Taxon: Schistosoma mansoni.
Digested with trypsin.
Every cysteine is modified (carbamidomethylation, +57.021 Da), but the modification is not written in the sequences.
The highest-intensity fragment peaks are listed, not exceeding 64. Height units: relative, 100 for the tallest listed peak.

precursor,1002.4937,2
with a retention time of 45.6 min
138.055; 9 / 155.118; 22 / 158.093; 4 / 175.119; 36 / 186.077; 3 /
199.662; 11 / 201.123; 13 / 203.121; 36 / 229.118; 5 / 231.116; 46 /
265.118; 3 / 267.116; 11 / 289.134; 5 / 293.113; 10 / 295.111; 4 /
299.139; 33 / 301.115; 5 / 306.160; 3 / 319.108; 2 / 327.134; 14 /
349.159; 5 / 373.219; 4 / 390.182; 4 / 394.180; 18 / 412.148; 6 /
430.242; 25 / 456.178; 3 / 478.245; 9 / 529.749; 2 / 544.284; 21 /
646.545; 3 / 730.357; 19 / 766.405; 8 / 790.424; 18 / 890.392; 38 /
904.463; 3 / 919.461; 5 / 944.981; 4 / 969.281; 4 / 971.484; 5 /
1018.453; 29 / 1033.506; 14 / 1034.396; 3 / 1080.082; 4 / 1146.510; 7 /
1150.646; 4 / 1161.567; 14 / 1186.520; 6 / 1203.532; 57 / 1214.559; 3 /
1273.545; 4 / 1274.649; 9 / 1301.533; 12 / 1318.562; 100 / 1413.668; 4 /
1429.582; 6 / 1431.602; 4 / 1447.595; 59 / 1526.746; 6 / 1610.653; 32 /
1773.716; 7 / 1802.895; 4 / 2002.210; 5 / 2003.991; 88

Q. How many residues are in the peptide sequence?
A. Length: 17 residues.

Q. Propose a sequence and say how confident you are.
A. DLEDTRLQNEQAIATMR
Match confidence: 0.99
Other contenders: none in contention

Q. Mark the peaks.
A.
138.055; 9 n/a / 155.118; 22 n/a / 158.093; 4 y1-NH3 / 175.119; 36 y1 / 186.077; 3 n/a /
199.662; 11 n/a / 201.123; 13 a2 / 203.121; 36 n/a / 229.118; 5 b2 / 231.116; 46 n/a /
265.118; 3 n/a / 267.116; 11 n/a / 289.134; 5 y2-NH3 / 293.113; 10 n/a / 295.111; 4 n/a /
299.139; 33 n/a / 301.115; 5 n/a / 306.160; 3 y2 / 319.108; 2 n/a / 327.134; 14 n/a /
349.159; 5 n/a / 373.219; 4 n/a / 390.182; 4 y3-NH3 / 394.180; 18 n/a / 412.148; 6 n/a /
430.242; 25 n/a / 456.178; 3 n/a / 478.245; 9 y4 / 529.749; 2 n/a / 544.284; 21 n/a /
646.545; 3 n/a / 730.357; 19 n/a / 766.405; 8 y13²⁺ / 790.424; 18 y7 / 890.392; 38 n/a /
904.463; 3 n/a / 919.461; 5 y8 / 944.981; 4 y16²⁺ / 969.281; 4 n/a / 971.484; 5 b8 /
1018.453; 29 n/a / 1033.506; 14 y9 / 1034.396; 3 n/a / 1080.082; 4 n/a / 1146.510; 7 n/a /
1150.646; 4 n/a / 1161.567; 14 y10 / 1186.520; 6 n/a / 1203.532; 57 n/a / 1214.559; 3 b10 /
1273.545; 4 n/a / 1274.649; 9 y11 / 1301.533; 12 n/a / 1318.562; 100 n/a / 1413.668; 4 b12 /
1429.582; 6 n/a / 1431.602; 4 n/a / 1447.595; 59 n/a / 1526.746; 6 b13 / 1610.653; 32 n/a /
1773.716; 7 n/a / 1802.895; 4 n/a / 2002.210; 5 n/a / 2003.991; 88 precursor

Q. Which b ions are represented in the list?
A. b2, b8, b10, b12 and b13.

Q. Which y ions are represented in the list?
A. y1, y2, y4, y7, y8, y9, y10, y11, y13 and y16.